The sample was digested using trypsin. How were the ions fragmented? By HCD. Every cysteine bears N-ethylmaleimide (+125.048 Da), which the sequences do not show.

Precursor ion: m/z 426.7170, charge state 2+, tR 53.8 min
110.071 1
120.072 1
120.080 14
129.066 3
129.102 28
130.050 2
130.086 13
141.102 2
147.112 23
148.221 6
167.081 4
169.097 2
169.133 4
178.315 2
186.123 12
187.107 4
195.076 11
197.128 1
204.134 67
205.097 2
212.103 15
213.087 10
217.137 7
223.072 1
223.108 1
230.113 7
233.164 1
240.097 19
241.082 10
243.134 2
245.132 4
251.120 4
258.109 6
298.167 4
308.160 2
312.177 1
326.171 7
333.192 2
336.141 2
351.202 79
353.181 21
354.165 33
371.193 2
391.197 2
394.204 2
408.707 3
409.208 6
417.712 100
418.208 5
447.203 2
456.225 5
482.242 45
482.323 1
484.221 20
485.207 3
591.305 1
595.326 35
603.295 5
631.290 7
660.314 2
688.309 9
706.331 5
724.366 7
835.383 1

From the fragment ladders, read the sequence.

Converting the precursor at m/z 426.7170 (2+) to neutral mass gives 851.419 Da.

The y series is read from the C-terminus and starts from water plus a proton (19.018):
y1 147.112: +128.094 = K
y2 204.134: +57.022 = G
y3 351.202: +147.068 = F
y4 482.242: +131.040 = M
y5 595.326: +113.084 = L/I
y6 724.366: +129.040 = E
End of the y ladder to MH+: 128.06 = Q

The b series is read from the N-terminus and starts from a proton (1.007):
b2 258.109: +257.102 = a gap (could be A + W, or E + Q, in either order)
b3 371.193: +113.084 = L/I

The peptide that matches is QELMFGK, with a calculated mass of 851.421 Da. The masses do not tell L from I, so that choice is not read from the ladders.

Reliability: 99%
Interpreted peaks:
147.112  y1
204.134  y2
351.202  y3
482.242  y4
595.326  y5
298.167  y5(2+)
724.366  y6
258.109  b2
371.193  b3
129.102  y1-H2O
130.086  y1-NH3
186.123  y2-H2O
187.107  y2-NH3
333.192  y3-H2O
240.097  b2-H2O
241.082  b2-NH3
353.181  b3-H2O
354.165  b3-NH3
484.221  b4-H2O
485.207  b4-NH3
631.290  b5-H2O
688.309  b6-H2O
230.113  a2
417.712  prec-H2O(2+)
418.208  prec-NH3(2+)
205.097  int. FG
217.137  int. LM-CO
243.134  int. EL
245.132  int. LM
120.080  imm F